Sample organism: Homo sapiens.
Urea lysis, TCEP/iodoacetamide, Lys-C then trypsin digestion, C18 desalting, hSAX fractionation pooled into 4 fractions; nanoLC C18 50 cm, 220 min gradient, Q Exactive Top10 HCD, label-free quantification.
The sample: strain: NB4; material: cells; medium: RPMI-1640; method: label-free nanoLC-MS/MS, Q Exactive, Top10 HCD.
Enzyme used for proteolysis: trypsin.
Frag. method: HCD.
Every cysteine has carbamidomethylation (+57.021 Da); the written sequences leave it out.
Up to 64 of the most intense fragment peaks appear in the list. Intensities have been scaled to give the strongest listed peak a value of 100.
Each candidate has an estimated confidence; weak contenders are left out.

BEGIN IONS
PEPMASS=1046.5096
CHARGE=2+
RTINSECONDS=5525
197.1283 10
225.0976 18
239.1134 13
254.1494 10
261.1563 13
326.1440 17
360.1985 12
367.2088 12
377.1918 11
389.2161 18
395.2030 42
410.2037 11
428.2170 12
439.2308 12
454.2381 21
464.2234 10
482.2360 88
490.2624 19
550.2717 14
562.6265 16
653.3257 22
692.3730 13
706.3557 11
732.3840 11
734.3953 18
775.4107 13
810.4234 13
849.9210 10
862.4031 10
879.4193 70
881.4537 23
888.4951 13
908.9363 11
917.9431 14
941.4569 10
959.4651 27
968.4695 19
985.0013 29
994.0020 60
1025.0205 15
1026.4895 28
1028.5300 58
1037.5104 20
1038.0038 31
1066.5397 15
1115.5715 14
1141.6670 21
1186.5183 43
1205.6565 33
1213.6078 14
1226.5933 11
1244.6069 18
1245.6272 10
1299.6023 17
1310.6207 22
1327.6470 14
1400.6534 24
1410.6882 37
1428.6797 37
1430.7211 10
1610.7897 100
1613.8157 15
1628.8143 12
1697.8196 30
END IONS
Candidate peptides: {"[Carbamyl]-ITHSPLTICFPEYTGANK": 0.99}
Mods: carbamylation on the N-terminus
Calculated mass: 2091.0095 Da
Precursor mass error: -2.3 ppm
Share of listed intensity explained: 57%
Bond coverage: 13 of 17
From protein: Guanine nucleotide-binding protein G(i) subunit alpha-2 (GNAI2, P04899)
Residues: 279-296
Protein's organism: Homo sapiens
Neutral mass: 2091.005 Da
Stretches of unproven order: P5-L6, P11-E12, G15-A16, N17-K18
Peak identities: 1610.7897 (y_14+); 482.2360 (b_4+); 879.4193 (y_8+); 1186.5183 (y_10+); 395.2030 (b_3+); 1038.0038 (precursor-NH3++); 1697.8196 (y_15+); 1026.4895 (y_9+); 959.4651 (y_17-H2O++); 1400.6534 (y_12+); 653.3257 (y_6+); 454.2381 (a_4+); 1037.5104 (precursor-H2O++); 490.2624 (y_5+); 968.4695 (y_17++); 389.2161 (y_4+); 225.0976 (internal-HS); 326.1440 (internal-THS); 1299.6023 (y_11+); 1066.5397 (b_9+); 917.9431 (y_16++); 1213.6078 (b_10+); 239.1134 (internal-TH); 775.4107 (b_7-H2O+); 261.1563 (y_2+); 692.3730 (b_6+); 888.4951 (b_8-H2O+); 367.2088 (a_3+); 377.1918 (b_3-H2O+); 908.9363 (y_16-H2O++); 464.2234 (b_4-H2O+)